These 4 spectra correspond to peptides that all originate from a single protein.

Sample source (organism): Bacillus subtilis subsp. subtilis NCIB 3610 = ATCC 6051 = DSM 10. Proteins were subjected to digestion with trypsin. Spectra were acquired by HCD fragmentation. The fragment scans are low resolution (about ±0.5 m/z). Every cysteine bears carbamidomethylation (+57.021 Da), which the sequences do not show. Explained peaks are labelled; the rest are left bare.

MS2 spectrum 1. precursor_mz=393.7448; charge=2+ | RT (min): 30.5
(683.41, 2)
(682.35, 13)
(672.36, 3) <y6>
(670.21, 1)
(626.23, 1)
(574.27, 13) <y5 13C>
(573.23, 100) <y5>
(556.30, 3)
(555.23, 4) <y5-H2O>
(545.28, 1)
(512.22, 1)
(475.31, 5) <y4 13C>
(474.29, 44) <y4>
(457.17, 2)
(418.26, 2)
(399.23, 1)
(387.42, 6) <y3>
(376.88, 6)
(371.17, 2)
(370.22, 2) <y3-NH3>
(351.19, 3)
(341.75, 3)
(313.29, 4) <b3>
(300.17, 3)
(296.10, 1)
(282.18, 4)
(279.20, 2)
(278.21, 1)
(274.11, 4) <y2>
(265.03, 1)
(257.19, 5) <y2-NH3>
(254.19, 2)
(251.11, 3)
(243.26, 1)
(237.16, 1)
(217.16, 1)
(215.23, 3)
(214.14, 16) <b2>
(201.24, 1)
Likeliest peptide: NVVSLVR, 99%

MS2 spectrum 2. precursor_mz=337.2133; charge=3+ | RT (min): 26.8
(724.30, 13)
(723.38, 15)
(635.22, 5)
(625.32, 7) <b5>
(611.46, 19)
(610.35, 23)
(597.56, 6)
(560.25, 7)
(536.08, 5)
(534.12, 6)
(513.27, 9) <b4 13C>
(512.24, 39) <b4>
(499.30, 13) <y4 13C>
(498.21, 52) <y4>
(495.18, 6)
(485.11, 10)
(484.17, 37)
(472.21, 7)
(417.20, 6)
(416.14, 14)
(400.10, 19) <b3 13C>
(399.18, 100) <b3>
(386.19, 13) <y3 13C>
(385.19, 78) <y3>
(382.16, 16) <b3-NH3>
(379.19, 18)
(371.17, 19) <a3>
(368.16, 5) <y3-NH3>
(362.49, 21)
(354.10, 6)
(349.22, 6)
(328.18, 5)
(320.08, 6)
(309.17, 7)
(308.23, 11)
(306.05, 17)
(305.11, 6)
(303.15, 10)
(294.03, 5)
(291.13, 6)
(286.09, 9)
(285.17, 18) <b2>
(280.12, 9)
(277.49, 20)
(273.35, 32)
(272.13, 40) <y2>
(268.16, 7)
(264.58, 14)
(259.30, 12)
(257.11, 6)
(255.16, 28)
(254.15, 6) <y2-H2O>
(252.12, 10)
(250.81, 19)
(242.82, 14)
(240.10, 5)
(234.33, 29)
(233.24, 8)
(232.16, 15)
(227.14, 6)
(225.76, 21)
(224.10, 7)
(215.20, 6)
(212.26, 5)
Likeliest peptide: RQNIILPR, 99%

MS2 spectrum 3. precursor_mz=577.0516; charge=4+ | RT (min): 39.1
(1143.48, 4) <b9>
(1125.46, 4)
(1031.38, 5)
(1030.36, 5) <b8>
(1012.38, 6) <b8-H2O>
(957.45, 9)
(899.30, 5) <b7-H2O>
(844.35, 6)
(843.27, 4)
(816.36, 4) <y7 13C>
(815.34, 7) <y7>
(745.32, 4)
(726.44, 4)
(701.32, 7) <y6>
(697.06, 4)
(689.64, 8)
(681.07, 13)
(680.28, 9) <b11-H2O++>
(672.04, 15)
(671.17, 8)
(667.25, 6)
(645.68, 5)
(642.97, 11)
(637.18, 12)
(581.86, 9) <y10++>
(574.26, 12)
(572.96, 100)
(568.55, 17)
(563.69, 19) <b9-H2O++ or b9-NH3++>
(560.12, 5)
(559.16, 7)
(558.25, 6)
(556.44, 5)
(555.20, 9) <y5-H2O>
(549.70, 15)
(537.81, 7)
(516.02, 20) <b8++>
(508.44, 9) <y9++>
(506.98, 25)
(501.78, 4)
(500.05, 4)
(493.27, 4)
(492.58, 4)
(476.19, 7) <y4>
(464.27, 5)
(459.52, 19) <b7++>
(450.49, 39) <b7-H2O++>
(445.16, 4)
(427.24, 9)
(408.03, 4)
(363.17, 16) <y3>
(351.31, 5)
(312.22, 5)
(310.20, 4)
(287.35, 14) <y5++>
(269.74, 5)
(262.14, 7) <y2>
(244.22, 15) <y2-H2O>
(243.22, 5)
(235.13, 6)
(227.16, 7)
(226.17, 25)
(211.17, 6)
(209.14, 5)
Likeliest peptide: ESYHREDLIFSLNKPLTDK, 99%

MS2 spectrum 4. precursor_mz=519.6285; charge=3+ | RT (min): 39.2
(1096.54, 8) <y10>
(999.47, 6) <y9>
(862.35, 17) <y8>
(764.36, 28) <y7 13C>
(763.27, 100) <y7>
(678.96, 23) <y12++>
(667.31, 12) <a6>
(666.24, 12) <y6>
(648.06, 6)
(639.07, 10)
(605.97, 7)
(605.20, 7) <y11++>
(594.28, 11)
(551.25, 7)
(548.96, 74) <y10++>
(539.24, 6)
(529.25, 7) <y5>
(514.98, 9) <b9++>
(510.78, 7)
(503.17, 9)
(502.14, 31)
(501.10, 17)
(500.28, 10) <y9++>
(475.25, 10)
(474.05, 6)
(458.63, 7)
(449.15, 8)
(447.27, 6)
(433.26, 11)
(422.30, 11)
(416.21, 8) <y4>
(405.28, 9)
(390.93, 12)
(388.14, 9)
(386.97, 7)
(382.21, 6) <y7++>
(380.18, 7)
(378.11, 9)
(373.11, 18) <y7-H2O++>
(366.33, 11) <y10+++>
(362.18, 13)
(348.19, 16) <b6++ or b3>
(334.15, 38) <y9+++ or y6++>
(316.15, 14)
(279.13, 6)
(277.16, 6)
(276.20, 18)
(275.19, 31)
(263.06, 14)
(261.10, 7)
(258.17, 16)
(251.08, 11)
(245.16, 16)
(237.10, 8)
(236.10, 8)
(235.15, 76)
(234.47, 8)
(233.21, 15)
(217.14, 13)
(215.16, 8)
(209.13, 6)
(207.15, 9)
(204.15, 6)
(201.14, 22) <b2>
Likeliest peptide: TVFLPHVPHLSGPR, 99%

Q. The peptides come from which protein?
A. Plipastatin synthase subunit E (ppsE, O31827).

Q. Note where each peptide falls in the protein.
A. TVFLPHVPHLSGPR (73-86), ESYHREDLIFSLNKPLTDK (232-250), NVVSLVR (640-646), RQNIILPR (970-977).

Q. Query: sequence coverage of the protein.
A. 48 of the 1279 residues, or 4%.